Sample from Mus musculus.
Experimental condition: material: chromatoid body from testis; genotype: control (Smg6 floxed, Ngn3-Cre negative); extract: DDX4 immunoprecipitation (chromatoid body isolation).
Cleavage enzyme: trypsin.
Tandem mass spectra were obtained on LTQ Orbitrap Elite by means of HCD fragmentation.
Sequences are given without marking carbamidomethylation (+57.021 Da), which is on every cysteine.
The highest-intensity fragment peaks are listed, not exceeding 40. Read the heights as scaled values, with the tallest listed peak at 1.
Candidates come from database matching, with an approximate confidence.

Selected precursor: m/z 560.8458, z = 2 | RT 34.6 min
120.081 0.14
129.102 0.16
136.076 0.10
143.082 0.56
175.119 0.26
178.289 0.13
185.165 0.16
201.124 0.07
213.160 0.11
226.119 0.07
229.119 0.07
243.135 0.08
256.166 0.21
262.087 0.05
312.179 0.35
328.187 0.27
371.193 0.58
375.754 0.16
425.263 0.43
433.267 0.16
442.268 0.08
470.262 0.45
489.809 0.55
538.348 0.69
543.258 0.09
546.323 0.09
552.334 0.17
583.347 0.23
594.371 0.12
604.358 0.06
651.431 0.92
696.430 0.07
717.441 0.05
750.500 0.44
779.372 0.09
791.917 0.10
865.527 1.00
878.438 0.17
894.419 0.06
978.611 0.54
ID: (+43.01)-VLDVLLLHR
Confidence: probable, 90%
Elemental formula: C51H89N15O13
Calculated monoisotopic mass: 1119.6764 Da
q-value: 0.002
Precursor neutral mass: 1119.677 Da
Fragment annotation:
- 175.119: y1
- 312.179: y2
- 425.263: y3
- 538.348: y4
- 651.431: y5
- 750.500: y6
- 375.754: y6++
- 865.527: y7
- 433.267: y7++
- 978.611: y8
- 489.809: y8++
- 143.082: b1
- 256.166: b2
- 371.193: b3
- 470.262: b4
- 583.347: b5
- 696.430: b6
- 442.268: a4
- 552.334: precursor-NH3++
- 185.165: int(VL-CO)
- 201.124: int(LD-CO)
- 213.160: int(VL)
- 229.119: int(LD)
- 328.187: int(LDV)